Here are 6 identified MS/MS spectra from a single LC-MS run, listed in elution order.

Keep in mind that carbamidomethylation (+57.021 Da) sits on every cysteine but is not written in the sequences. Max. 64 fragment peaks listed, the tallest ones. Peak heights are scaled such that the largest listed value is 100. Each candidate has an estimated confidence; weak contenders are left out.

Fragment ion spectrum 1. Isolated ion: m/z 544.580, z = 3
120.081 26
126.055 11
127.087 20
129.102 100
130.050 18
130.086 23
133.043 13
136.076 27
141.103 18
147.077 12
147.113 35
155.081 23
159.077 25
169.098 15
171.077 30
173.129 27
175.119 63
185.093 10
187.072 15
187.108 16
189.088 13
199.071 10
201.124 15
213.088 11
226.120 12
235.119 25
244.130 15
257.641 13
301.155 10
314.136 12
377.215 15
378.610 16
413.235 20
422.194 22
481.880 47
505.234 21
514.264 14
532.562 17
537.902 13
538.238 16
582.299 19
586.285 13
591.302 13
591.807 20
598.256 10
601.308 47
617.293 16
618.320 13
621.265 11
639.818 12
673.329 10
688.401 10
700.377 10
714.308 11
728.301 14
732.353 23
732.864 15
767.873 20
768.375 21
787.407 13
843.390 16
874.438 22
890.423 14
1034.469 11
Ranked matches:
1. HPDTFCSSVSHTTR | 0.99
PTMs: only the fixed ones | Explained intensity: 23% | Source protein: guanylate kinase (GUK1, A0ABP0D9G1) | Location: 31-44
Assigned peaks:
immonium F: 120.08
immonium C(cam): 133.04
y_1+: 175.12
b_2+: 235.12
y_4++: 257.64
y_5++: 301.16
PDT internal: 314.14
y_3+: 377.22
b_5+: 598.26
y_5+: 601.31
y_6+: 700.38
y_7+: 787.41
y_8+: 874.44
y_9+: 1034.47

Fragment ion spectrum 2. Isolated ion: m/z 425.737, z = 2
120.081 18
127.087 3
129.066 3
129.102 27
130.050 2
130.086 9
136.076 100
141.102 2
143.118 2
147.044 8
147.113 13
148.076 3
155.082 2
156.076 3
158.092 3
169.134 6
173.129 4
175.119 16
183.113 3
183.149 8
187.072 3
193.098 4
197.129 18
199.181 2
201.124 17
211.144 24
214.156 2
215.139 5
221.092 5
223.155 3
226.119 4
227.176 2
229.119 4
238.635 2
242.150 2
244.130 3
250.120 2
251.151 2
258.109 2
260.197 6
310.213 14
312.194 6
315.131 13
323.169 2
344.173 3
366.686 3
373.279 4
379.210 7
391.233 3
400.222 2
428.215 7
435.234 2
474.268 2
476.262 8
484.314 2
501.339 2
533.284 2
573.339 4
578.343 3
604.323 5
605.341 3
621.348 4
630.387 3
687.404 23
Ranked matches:
1. YGEQLLK | 0.99
PTMs: none | Explained intensity: 46%
Assigned peaks:
y_1-H2O+: 129.10
y_1-NH3+: 130.09
immonium Y: 136.08
y_1+: 147.11
a_2+: 193.10
b_2+: 221.09
y_2+: 260.20
GEQ internal: 315.13
y_3+: 373.28
GEQL internal: 428.22
y_4-NH3+: 484.31
y_4+: 501.34
y_5+: 630.39
y_6+: 687.40

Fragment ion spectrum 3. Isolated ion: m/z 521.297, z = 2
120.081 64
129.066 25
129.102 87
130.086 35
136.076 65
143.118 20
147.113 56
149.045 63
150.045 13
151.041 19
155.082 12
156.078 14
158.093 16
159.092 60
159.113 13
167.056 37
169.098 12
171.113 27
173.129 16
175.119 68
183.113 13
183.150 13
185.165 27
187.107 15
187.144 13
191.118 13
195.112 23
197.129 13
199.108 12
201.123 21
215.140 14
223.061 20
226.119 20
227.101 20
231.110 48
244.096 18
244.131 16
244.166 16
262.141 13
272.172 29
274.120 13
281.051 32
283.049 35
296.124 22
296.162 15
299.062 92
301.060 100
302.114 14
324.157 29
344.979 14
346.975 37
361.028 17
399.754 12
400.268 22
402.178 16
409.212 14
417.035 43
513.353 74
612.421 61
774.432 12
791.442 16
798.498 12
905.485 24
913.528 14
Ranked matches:
1. GADWVLKPR | 0.99
PTMs: none | Explained intensity: 22% | Source protein: Trehalose-phosphatase (SEPCBS119000_005723, A0ABP0DZ30) | Location: 181-189
Assigned peaks:
b_2+: 129.07
y_1-NH3+: 158.09
immonium W: 159.09
y_1+: 175.12
b_3+: 244.10
y_2+: 272.17
y_6++: 399.75
y_3+: 400.27
y_4+: 513.35
y_5+: 612.42
y_6+: 798.50
y_7+: 913.53

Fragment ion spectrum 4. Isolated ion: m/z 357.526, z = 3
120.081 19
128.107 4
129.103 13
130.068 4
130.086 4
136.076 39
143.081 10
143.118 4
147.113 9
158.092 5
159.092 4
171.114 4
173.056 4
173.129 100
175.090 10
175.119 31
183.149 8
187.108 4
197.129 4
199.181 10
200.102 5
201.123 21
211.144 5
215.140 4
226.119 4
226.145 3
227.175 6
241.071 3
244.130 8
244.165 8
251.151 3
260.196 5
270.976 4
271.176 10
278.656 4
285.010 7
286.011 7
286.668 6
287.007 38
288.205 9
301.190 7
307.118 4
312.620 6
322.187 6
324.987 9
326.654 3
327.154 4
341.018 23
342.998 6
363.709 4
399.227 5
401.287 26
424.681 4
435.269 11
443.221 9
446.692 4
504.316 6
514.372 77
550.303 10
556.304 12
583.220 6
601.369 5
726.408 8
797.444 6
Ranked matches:
1. MAAAGILHMR | 0.90
PTMs: none | Explained intensity: 14% | Source protein: Cytochrome b5 heme-binding domain-containing protein (SEPCBS57363_006200, A0ABP0E248) | Location: 163-172
Assigned peaks:
y_1-NH3+: 158.09
a_2+: 175.09
y_1+: 175.12
y_4++: 278.66
b_4-H2O+: 327.15
y_6++: 363.71
y_7++: 399.23
y_3+: 443.22
y_4+: 556.30
y_6+: 726.41
y_7+: 797.44

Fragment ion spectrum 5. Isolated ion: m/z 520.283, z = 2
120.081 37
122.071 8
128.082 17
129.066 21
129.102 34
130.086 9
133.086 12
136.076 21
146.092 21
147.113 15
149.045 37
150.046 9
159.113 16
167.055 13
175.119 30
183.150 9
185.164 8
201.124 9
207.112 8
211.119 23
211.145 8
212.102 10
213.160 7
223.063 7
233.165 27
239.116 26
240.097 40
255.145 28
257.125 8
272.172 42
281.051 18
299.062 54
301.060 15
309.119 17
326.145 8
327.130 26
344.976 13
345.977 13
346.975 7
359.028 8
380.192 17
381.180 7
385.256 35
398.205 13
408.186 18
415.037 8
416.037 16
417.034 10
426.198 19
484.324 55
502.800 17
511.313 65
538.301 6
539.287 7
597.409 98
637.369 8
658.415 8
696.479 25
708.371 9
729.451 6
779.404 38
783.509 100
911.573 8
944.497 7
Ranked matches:
1. FIAYEQIR | 0.90
PTMs: none | Explained intensity: 12%
Assigned peaks:
immonium F: 120.08
immonium Y: 136.08
y_1+: 175.12
a_2+: 233.17
y_5+: 708.37
y_6+: 779.40

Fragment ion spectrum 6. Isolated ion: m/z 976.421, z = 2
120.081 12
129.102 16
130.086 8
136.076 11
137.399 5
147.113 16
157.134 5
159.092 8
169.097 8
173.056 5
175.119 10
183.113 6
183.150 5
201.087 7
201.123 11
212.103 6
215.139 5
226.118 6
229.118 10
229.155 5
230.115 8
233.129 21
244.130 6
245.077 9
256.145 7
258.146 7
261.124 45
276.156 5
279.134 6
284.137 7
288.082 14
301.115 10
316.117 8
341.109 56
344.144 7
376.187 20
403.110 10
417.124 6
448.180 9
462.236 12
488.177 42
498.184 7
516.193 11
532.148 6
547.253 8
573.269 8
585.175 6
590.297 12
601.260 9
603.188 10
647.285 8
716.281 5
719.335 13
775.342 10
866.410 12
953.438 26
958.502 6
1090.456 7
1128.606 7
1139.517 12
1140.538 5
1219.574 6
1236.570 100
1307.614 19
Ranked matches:
1. LDDGDEAPWSFEQWEK | 0.99
PTMs: none | Explained intensity: 55% | Source protein: Vacuolar protein sorting-associated protein 13 (VPS13, A0ABP0DZC2) | Location: 2076-2091
Assigned peaks:
immonium F: 120.08
y_1-H2O+: 129.10
y_1-NH3+: 130.09
y_1+: 147.11
immonium W: 159.09
AP internal: 169.10
DG internal: 173.06
EA internal: 201.09
a_2+: 201.12
b_2+: 229.12
DE internal: 245.08
PW-CO internal: 256.15
y_2-H2O+: 258.15
y_2+: 276.16
PW internal: 284.14
DDG internal: 288.08
DEA internal: 316.12
b_3+: 344.14
DDGD internal: 403.11
DGDE internal: 417.12
y_3+: 462.24
b_5-H2O+: 498.18
b_5+: 516.19
y_4-NH3+: 573.27
y_4+: 590.30
PWSFE internal: 647.29
b_7+: 716.28
y_5+: 719.34
PWSFEQ internal: 775.34
y_6+: 866.41
y_7+: 953.44
y_8+: 1139.52
y_9+: 1236.57
y_10+: 1307.61

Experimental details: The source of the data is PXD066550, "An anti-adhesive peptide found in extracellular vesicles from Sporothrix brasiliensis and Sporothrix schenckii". Biological source: Sporothrix sp. Protease for the digest: trypsin. The measurements used Orbitrap Exploris 480 as the mass spectrometer and HCD for fragmentation.